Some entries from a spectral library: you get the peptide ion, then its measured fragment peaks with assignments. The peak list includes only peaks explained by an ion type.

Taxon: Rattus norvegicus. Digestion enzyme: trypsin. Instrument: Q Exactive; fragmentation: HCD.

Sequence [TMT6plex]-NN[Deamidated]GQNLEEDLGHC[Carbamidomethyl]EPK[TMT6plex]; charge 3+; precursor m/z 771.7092
102.05  31 "E immonium", 110.07  524 "H immonium", 167.09  64 "int GH-CO", 186.09  23 "int GQ", 195.09  137 "int GH",
230.17  492 "intact tag", 243.13  20 "int LE", 298.10  75 "int HC[Carbamidomethyl]", 308.17  64 "int LGH", 344.21  217 "b1",
355.12  32 "int GHC[Carbamidomethyl]", 376.27  202 "y1", 450.23  56 "y5^2+", 459.24  631 "b2", 473.33  999 "y2",
484.16  29 "int GHC[Carbamidomethyl]E", 516.26  110 "b3", 584.36  113 "y3-H2O", 602.37  130 "y3", 616.32  31 "a4",
644.32  183 "b4", 657.32  20 "y9^2+", 730.37  65 "a5", 758.36  377 "b5", 762.40  306 "y4",
843.45  66 "a6", 854.42  24 "b6-NH3", 871.44  135 "b6", 899.45  26 "y5", 956.48  105 "y6",
1000.49  70 "b7", 1184.59  26 "y8", 1227.53  27 "b9-NH3", 1244.56  196 "b9", 1357.64  23 "b10",
1414.66  67 "b11", 1415.67  74 "b11 13C"
Posterior probability: 99%

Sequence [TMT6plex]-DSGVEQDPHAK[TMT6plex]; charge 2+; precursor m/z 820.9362
110.07  31 "H immonium", 207.12  22 "int PH-CO", 230.17  244 "intact tag", 235.12  62 "int PH", 306.16  13 "int PHA",
345.20  141 "b1", 376.28  208 "y1", 404.23  42 "a2", 432.23  58 "b2", 447.31  269 "y2",
489.25  78 "b3", 560.32  93 "a4", 584.37  103 "y3", 588.32  121 "b4", 597.78  23 "b9^2+",
633.30  12 "b10^2+", 663.41  24 "y4-H2O", 681.42  999 "y4", 689.37  41 "a5", 717.36  131 "b5",
796.45  35 "y5", 811.93  55 "precursor-H2O^2+", 817.43  23 "a6", 845.42  102 "b6", 924.51  10 "y6",
942.44  40 "b7-H2O", 943.43  28 "b7-NH3", 960.45  842 "b7", 1053.55  23 "y7", 1057.50  22 "b8",
1166.57  21 "a9", 1194.56  52 "b9", 1265.60  21 "b10", 1296.67  36 "y10"
Posterior probability: 99%

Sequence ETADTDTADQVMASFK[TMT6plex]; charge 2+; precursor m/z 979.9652
145.10  42 "int TA-CO", 173.09  83 "int TA", 187.07  107 "int AD", 189.09  50 "int DT-CO", 199.07  95 "int DT-H2O",
203.10  61 "a2", 213.09  178 "b2-H2O", 217.08  244 "int DT", 230.17  297 "intact tag", 231.10  82 "b2",
244.09  87 "int DQ", 270.11  127 "int TAD-H2O", 284.12  125 "b3-H2O", 288.12  184 "int TAD", 300.12  65 "int TDT-H2O",
302.13  33 "b3", 314.10  71 "int DTD-H2O", 315.13  39 "int ADQ", 318.13  69 "int TDT", 332.11  55 "int DTD",
343.16  58 "int DQV", 376.28  509 "y1", 389.17  36 "a4", 399.15  139 "b4-H2O", 403.15  101 "int ADTD",
417.16  42 "b4", 433.16  46 "int DTDT", 500.20  173 "b5-H2O", 518.21  34 "b5", 523.34  402 "y2",
610.38  641 "y3", 615.22  45 "b6-H2O", 681.41  625 "y4", 716.27  72 "b7-H2O", 787.31  43 "b8-H2O",
794.44  34 "y5-H2O", 812.45  999 "y5", 911.52  377 "y6", 1022.55  161 "y7-NH3", 1039.58  221 "y7",
1154.61  290 "y8", 1225.64  168 "y9", 1326.69  112 "y10", 1441.72  79 "y11"
Posterior probability: 99%